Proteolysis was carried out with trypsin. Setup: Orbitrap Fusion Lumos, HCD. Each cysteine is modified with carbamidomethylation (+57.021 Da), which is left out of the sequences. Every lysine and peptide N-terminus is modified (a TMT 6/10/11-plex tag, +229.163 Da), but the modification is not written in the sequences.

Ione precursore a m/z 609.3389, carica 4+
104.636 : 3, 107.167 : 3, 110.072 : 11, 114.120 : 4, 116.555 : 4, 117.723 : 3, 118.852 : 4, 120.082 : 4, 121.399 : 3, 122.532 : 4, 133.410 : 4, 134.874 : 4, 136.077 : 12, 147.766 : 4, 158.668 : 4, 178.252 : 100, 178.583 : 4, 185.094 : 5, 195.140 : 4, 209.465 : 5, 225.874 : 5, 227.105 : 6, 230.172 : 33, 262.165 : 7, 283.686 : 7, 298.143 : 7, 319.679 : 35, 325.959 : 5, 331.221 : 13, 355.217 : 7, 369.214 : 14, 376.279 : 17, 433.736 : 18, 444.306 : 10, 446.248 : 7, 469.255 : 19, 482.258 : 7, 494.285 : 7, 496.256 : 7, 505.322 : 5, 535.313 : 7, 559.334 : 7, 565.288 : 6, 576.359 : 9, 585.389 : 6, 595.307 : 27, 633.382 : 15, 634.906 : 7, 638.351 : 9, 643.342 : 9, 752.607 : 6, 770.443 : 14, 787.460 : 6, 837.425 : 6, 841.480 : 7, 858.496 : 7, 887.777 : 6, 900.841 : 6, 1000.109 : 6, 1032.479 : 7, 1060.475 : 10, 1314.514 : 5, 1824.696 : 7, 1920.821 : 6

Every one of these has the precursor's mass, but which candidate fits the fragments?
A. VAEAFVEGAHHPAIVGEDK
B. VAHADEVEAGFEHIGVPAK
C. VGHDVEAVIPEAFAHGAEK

C, which is VGHDVEAVIPEAFAHGAEK.

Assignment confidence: very high
Peak annotations:
- immonium H, 110.072
- immonium F, 120.082
- cleaved tag, 230.172
- b3++, 262.165
- int. PEA, 298.143
- b4++, 319.679
- b5++, 369.214
- y1, 376.279
- b6++, 433.736
- b7++, 469.255
- y2, 505.322
- y3-NH3, 559.334
- y3, 576.359
- y4, 633.382
- b4, 638.351
- y10++, 643.342
- y5, 770.443
- y6, 841.480